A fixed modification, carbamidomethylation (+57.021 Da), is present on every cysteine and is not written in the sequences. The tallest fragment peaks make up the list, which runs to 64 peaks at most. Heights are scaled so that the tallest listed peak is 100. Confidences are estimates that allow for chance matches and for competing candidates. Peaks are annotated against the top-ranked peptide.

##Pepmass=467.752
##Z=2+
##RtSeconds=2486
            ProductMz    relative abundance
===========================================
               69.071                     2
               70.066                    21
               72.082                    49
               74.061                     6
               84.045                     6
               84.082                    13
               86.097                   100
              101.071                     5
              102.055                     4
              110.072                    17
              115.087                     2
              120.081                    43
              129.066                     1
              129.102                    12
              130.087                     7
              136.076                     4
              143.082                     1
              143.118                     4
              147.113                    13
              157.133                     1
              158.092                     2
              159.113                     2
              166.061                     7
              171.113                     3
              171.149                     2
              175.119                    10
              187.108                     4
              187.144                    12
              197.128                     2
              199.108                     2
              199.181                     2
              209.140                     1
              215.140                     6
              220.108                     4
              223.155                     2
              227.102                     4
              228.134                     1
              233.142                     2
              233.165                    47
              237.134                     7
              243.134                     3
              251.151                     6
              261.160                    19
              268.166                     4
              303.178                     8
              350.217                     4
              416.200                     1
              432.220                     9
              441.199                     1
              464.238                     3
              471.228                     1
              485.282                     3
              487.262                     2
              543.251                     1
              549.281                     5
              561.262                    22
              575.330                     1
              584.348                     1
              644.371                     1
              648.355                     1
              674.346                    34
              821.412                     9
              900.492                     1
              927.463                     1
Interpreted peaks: 175.119 (y(1) +R) | 303.178 (y(3) +GA) | 432.220 (y(4) +E) | 561.262 (y(5) +E) | 674.346 (y(6) +I) | 821.412 (y(7) +F) | 261.160 (b(2) +LF) | 158.092 (y(1)-NH3) | 543.251 (y(5)-H2O) | 485.282 (b(4)-H2O) | 233.165 (a(2)) | 101.071 (int(GA-CO)) | 129.066 (int(GA)) | 215.140 (int(IE-CO)) | 243.134 (int(IE)) | 84.045 (Imm-E-H2O) | 86.097 (Imm-L/I) | 102.055 (Imm-E) | 120.081 (Imm-F)
Best candidate: LFIEEGAR (confidence 99%)
Mods: none
Elemental formula: C42H67N11O13
Theoretical neutral mass: 933.4920 Da
Matched intensity: 58%
Bonds covered: 6 of 7
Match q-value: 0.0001
Taxon: Paracoccus denitrificans
Observed mass: 933.489 Da
Residues whose order the peaks leave open: G6-A7

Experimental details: The sample material stems from Paracoccus denitrificans PD1222. The protein sample was treated with trypsin for digestion. Instrument = Q Exactive.